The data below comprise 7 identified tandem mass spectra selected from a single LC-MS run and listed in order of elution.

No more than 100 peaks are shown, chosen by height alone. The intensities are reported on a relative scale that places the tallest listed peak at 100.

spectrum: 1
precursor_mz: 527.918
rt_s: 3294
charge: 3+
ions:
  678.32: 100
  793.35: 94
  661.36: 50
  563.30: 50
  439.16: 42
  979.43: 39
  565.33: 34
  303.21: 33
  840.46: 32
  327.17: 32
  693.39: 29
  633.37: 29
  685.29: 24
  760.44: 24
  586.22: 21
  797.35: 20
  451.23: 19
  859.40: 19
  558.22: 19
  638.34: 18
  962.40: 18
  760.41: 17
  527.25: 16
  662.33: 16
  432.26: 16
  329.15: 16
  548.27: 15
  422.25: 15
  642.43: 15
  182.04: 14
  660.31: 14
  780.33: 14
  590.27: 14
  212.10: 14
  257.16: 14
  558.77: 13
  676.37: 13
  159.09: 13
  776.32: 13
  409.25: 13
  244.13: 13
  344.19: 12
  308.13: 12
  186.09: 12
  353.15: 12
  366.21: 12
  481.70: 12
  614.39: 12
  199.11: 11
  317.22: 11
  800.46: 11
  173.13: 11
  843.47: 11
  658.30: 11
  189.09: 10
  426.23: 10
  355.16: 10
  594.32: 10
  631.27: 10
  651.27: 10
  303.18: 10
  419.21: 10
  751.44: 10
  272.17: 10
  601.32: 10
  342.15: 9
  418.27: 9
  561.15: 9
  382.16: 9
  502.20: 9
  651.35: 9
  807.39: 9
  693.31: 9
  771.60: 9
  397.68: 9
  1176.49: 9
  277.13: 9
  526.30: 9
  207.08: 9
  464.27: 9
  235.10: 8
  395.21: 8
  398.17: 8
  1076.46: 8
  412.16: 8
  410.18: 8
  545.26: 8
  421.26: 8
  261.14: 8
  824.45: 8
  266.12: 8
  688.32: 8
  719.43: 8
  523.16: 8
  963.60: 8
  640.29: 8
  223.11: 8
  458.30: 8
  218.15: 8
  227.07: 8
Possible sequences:
1. AGPESDGQFQFTGIK, 90%
Modified residues: none; Monoisotopic mass: 1580.7471 Da
Matched peaks: 317.22: y3, 327.17: a4, 355.16: b4, 418.27: y4, 565.33: y5, 676.37: y6-NH3, 693.39: y6, 840.46: y7

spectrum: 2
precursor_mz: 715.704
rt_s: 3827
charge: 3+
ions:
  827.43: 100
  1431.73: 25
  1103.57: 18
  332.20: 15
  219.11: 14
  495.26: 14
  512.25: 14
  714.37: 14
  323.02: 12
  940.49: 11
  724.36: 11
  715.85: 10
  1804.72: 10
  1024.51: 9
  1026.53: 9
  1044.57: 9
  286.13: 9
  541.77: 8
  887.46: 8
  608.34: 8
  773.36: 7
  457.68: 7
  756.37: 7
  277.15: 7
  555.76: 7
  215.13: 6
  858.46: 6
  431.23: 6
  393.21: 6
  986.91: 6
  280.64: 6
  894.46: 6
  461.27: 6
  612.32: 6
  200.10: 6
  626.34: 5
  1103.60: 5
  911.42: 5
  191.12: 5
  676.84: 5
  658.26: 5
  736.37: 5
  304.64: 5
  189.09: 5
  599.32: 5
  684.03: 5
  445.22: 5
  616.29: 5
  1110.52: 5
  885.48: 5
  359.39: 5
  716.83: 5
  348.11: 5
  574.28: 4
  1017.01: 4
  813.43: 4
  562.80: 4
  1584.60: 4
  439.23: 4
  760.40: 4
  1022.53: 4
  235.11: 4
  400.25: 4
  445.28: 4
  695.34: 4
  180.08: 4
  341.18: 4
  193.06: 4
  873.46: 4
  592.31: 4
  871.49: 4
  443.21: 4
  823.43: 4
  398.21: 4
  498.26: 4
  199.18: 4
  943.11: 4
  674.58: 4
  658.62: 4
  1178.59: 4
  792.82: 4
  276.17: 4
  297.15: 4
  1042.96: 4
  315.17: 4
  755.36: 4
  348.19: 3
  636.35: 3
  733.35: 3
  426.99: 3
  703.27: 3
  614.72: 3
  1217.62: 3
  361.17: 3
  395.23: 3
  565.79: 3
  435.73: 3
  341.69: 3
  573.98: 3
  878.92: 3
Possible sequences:
1. LPGYATHQVGVAGAVFDVSTR, 90%
Modified residues: none; Monoisotopic mass: 2144.1015 Da; From protein: Nucleoside diphosphate-linked moiety X motif 6 (Nudt6, P70563); Species: Rattus norvegicus
Matched peaks: 276.17: y2, 431.23: b4, 439.23: y8-NH3^2, 626.34: b13^2, 724.36: y6, 813.43: y16-H2O^2, 823.43: y7, 894.46: y8, 1022.53: y10, 1024.51: b10, 1103.60: y11-H2O, 1178.59: y12

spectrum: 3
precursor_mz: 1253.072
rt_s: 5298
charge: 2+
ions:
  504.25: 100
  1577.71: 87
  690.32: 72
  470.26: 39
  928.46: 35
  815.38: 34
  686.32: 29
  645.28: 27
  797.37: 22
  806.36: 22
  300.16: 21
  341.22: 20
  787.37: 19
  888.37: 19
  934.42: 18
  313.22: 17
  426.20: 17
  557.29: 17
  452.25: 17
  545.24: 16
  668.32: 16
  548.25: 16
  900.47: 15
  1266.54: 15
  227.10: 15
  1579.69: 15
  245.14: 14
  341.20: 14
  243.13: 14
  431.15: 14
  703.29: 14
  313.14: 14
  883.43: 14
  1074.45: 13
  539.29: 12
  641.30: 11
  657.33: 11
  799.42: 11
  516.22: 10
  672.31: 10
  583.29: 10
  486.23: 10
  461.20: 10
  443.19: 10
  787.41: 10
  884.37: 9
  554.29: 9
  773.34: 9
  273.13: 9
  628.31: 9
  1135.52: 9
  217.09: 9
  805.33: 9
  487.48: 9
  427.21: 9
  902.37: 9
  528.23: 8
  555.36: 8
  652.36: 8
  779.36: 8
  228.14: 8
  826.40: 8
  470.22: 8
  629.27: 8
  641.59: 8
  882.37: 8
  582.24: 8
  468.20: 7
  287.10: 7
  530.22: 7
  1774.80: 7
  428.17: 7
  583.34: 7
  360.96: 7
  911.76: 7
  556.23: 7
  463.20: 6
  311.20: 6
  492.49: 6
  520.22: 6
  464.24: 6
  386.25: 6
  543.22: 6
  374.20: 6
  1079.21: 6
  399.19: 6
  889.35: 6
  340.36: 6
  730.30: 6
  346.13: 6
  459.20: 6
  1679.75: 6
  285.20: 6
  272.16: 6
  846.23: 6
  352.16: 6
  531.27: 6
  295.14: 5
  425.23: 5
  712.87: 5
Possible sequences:
1. GLGLESEELPSQMSIEDWPEMK, 90%
Modified residues: none; Monoisotopic mass: 2504.1451 Da; From protein: Alpha-methylacyl-CoA racemase (Amacr, P70473); Species: Rattus norvegicus
Matched peaks: 228.14: b3, 313.22: a4, 341.22: b4, 346.13: ESE internal, 452.25: b5-H2O, 461.20: MSIE internal, 470.26: b5, 486.23: y4-H2O, 504.25: y4, 539.29: b6-H2O, 557.29: b6, 668.32: b7-H2O, 672.31: y5-H2O, 690.32: y5, 797.37: b8-H2O, 815.38: b8, 900.47: a9, 928.46: b9, 1074.45: y18-NH3^2, 1577.71: y13

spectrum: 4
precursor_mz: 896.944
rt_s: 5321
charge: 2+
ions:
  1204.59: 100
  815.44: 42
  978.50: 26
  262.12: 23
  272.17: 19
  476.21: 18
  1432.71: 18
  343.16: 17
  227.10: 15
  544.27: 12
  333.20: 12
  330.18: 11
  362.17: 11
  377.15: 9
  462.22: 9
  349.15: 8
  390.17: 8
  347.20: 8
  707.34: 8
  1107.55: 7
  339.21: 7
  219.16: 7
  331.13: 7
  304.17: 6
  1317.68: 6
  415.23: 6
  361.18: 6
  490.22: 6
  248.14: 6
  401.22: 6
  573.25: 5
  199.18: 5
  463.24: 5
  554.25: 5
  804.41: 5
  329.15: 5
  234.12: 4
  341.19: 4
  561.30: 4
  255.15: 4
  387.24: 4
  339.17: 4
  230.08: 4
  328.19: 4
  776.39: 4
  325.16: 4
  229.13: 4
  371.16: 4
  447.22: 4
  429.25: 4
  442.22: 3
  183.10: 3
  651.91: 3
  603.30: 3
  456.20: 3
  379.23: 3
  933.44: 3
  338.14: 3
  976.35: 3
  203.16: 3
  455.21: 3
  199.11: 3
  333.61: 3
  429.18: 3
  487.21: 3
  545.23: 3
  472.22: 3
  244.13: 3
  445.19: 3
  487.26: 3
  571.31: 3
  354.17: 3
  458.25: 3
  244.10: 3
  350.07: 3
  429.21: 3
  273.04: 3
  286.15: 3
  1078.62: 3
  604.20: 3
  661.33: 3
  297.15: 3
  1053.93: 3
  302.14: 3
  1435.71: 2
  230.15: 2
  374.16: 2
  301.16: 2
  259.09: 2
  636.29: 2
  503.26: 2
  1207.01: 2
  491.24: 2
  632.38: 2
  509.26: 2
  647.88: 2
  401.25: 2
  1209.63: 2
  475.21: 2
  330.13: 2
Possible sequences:
1. GGFVDLPEYPFGLEPR, 99%
Modified residues: none; Monoisotopic mass: 1791.8832 Da; From protein: S-methylmethionine--homocysteine S-methyltransferase BHMT2 (Bhmt2, Q68FT5); Species: Rattus norvegicus
Matched peaks: 227.10: PE internal, 234.12: a3, 244.10: b3-H2O, 255.15: y2-NH3, 262.12: b3, 272.17: y2, 361.18: b4, 362.17: FVD internal, 390.17: PEY internal, 401.22: y3, 415.23: PFGL internal, 447.22: FGLE internal, 455.21: DLPE internal, 476.21: b5, 487.21: PEYP internal, 571.31: y5, 815.44: y7, 978.50: y8, 1107.55: y9, 1204.59: y10, 1317.68: y11, 1432.71: y12

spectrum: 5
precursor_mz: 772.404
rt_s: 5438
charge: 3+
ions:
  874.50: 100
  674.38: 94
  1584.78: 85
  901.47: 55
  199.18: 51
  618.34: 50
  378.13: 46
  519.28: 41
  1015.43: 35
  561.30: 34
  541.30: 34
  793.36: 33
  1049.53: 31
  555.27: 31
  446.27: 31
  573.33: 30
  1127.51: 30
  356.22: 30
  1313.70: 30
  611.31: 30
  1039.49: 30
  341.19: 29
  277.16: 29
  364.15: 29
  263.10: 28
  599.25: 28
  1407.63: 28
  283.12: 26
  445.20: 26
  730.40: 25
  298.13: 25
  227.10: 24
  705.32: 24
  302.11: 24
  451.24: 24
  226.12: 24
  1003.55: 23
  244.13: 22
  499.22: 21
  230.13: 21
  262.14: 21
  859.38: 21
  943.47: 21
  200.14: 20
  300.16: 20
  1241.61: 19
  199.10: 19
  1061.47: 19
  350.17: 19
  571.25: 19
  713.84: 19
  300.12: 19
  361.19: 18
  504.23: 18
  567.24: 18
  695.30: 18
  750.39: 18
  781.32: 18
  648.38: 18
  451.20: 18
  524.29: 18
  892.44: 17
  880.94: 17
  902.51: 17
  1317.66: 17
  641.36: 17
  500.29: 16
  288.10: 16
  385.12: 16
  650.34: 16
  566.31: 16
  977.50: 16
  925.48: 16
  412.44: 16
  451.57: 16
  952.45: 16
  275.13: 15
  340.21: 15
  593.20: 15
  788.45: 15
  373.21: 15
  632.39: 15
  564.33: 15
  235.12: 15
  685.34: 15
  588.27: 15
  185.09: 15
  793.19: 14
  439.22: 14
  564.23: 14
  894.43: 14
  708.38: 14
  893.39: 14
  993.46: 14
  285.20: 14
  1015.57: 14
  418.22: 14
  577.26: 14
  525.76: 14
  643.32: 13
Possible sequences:
1. IIEYLVPDSGPEQSLLDASLR, 90%
Modified residues: none; Monoisotopic mass: 2314.2056 Da; From protein: Formimidoyltransferase-cyclodeaminase (Ftcd, O88618); Species: Rattus norvegicus
Matched peaks: 199.18: a2, 300.12: PDS internal, 356.22: b3, 446.27: y4, 519.28: b4, 555.27: PEQSL internal, 561.30: y5, 566.31: y10^2, 674.38: y6, 874.50: y8, 925.48: b8-H2O, 1584.78: y15

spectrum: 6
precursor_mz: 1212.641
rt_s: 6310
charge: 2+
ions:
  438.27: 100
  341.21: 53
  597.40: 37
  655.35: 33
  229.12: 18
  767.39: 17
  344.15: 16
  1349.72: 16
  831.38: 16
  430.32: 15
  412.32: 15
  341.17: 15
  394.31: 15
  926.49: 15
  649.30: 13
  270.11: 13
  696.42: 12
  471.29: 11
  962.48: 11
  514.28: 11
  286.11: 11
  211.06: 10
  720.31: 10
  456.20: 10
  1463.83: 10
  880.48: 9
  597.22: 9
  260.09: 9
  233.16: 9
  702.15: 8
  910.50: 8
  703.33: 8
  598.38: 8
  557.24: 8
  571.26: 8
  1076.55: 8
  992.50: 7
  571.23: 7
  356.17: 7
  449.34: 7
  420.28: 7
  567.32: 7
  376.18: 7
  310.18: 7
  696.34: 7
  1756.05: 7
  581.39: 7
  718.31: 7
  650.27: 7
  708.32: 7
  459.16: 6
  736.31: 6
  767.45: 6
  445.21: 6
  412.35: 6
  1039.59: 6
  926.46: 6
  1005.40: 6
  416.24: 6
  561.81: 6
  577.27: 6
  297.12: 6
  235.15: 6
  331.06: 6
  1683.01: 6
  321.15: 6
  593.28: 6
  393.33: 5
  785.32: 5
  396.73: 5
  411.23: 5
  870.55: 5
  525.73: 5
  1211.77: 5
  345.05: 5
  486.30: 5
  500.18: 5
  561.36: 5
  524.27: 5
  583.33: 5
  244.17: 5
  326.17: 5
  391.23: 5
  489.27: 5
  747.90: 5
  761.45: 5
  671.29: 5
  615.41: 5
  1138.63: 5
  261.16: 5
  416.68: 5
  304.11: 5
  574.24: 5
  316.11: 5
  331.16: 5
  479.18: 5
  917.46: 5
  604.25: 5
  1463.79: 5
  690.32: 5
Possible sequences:
1. FLDSEGSLLLDLLQLAEEPPPK, 99%
Modified residues: none; Monoisotopic mass: 2423.2836 Da; From protein: Nicotinate phosphoribosyltransferase (Naprt, G3V709); Species: Rattus norvegicus
Matched peaks: 233.16: a2, 244.17: y2, 261.16: b2, 341.21: y3, 376.18: b3, 438.27: y4, 445.21: b4-H2O, 567.32: y5, 574.24: b5-H2O, 696.34: y6, 708.32: a7, 718.31: b7-H2O, 736.31: b7, 767.39: y7, 831.38: b8-H2O, 880.48: y8, 962.48: b9, 1349.72: y12

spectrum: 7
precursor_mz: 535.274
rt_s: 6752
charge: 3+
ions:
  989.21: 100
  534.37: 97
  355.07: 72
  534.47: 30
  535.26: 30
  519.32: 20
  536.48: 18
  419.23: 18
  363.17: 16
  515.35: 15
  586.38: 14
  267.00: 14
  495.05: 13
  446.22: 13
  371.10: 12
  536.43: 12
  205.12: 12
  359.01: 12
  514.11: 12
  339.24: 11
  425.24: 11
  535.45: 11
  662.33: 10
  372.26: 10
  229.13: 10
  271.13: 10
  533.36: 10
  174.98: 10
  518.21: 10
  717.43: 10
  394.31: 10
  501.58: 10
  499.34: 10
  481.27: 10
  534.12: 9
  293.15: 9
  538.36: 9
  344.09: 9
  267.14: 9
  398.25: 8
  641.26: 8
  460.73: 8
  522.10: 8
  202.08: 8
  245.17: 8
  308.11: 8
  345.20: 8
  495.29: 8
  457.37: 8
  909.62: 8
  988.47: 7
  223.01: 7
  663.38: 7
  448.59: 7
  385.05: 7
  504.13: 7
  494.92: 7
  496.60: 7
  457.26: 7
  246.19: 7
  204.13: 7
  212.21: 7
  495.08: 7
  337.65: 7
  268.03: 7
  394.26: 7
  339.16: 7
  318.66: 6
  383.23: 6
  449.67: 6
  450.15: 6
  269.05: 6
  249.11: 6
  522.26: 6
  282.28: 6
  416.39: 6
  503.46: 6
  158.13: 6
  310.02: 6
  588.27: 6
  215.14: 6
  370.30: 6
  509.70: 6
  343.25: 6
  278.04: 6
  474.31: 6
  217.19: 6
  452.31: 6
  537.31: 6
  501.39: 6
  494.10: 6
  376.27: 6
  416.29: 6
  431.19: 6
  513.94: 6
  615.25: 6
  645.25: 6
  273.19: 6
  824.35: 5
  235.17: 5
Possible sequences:
1. EVDWEVEMAVVIGK, 90%
Modified residues: none; Monoisotopic mass: 1602.7963 Da; From protein: Oxaloacetate tautomerase Fahd2a, mitochondrial (Fahd2a, B2RYW9); Species: Rattus norvegicus
Matched peaks: 204.13: y2, 416.29: y4, 515.35: y5, 586.38: y6, 641.26: b5-H2O, 717.43: y7

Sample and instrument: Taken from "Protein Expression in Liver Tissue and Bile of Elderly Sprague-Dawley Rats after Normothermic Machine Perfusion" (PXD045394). The sample derives from Rattus norvegicus. Conditions of this sample: strain: Sprague-Dawley; material: liver tissue. Protease: trypsin. Measurements were performed with impact II as the instrument.